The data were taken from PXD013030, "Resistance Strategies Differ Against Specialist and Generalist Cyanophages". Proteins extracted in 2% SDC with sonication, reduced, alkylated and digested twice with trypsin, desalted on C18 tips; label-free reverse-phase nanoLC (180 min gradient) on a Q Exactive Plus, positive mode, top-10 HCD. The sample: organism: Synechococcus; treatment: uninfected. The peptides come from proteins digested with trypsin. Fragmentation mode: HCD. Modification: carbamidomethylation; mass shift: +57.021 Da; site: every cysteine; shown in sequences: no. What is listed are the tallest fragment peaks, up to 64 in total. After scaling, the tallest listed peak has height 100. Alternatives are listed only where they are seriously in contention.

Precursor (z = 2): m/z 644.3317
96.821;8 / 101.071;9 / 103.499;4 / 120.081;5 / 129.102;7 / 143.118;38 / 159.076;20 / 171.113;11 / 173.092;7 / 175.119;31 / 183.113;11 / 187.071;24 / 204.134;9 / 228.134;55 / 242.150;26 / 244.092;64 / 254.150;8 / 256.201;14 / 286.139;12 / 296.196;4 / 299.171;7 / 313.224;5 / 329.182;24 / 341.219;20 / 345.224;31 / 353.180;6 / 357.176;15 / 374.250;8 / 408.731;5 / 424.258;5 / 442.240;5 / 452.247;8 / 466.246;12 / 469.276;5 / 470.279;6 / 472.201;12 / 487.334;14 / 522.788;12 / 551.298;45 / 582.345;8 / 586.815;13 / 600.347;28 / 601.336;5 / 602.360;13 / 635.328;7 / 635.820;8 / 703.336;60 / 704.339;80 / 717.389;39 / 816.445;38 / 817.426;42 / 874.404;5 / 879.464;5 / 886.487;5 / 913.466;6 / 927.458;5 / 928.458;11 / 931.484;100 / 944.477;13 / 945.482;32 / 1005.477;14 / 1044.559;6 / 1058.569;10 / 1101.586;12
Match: DAGIDVDDIAKR (firm)
Formula: C53H90N16O21
Share of listed intensity explained: 49%
Neutral mass: 1286.649 Da
Fragment assignments:
  143.118 internal-GI-CO
  159.076 a2
  171.113 internal-GI
  175.119 y1
  187.071 b2
  242.150 internal-AGI
  244.092 b3
  286.139 internal-GID
  313.224 internal-IAK
  329.182 a4
  357.176 b4
  374.250 y3
  408.731 y7 2+
  466.246 y8 2+
  472.201 b5
  487.334 y4
  522.788 y9 2+
  551.298 y10 2+
  586.815 y11 2+
  602.360 y5
  635.328 p-H2O 2+
  635.820 p-NH3 2+
  717.389 y6
  913.466 y8-H2O
  931.484 y8
  1044.559 y9
  1101.586 y10